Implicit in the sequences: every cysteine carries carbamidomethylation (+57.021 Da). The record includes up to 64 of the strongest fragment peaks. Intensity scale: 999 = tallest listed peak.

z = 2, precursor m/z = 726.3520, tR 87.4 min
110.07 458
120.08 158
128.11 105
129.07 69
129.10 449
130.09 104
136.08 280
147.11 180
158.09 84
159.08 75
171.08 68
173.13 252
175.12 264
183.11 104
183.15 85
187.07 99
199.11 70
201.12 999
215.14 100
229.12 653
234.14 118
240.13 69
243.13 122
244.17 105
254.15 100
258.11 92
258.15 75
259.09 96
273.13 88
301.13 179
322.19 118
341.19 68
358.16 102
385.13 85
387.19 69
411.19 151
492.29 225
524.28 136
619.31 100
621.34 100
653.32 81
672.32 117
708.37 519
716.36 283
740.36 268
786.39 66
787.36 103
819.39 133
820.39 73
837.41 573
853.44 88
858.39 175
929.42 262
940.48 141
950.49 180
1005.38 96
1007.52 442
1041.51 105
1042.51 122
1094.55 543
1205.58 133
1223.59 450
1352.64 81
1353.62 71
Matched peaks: immonium F at 120.08; y1-NH3 at 158.09; int. EG-CO at 159.08; y1 at 175.12; int. EG at 187.07; a2 at 201.12; int. LE-CO at 215.14; b2 at 229.12; int. SGL-H2O at 240.13; int. LE at 243.13; int. SGL at 258.15; int. EE at 259.09; y2 at 322.19; b3 at 358.16; int. ESGL at 387.19; y4 at 492.29; y5 at 621.34; y6 at 708.37; y7-H2O at 819.39; y7-NH3 at 820.39; y7 at 837.41; y8 at 950.49; y9 at 1007.52; y10 at 1094.55; y11-H2O at 1205.58; y11 at 1223.59; y12 at 1352.64
ID: VEESGLESEGIFR
Confidence: 99%
Close rivals: none
Chemical formula: C62H98N16O24; Monoisotopic mass: 1450.6940 Da; Bond coverage: 11 of 12; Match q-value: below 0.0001; Neutral mass: 1450.689 Da

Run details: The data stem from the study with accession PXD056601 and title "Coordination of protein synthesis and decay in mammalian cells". Taxonomy: Mus musculus. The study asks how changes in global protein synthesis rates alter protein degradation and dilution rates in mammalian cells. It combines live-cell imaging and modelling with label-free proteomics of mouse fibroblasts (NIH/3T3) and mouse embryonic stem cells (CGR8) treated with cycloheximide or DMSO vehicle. Proteins were subjected to digestion with trypsin. Fragmentation: HCD; instrument: Orbitrap Exploris 480.